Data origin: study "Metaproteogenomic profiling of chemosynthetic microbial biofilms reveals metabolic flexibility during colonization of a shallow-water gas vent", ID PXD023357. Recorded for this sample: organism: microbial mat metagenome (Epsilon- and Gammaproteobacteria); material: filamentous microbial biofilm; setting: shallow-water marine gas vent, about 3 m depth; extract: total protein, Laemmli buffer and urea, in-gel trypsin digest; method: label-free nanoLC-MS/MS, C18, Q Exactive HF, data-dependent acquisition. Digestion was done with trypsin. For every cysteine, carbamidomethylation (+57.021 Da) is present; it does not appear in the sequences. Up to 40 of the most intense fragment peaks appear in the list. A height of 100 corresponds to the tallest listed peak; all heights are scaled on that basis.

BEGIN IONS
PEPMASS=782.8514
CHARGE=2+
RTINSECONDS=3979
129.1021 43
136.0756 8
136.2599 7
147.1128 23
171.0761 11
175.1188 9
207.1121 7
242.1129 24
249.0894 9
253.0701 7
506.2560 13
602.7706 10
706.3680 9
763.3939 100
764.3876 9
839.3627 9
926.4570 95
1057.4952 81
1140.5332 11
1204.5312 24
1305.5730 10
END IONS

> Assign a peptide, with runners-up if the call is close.
STATM[Oxidation]MYGTVETTR
Certainty: 0.98

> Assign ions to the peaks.
175.1188  y1
506.2560  y4
706.3680  y6
763.3939  y7
926.4570  y8
1057.4952  y9
1204.5312  y10
602.7706  y10²⁺
1305.5730  y11
1140.5332  y10-CH4SO
171.0761  b2-H2O
242.1129  b3-H2O
249.0894  int(TM[Oxidation])
136.0756  immonium Y

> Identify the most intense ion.
Identity of m/z 763.3939: y7 - the last 7 residues (GTVETTR), charge 1+.

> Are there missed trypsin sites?
No site was missed.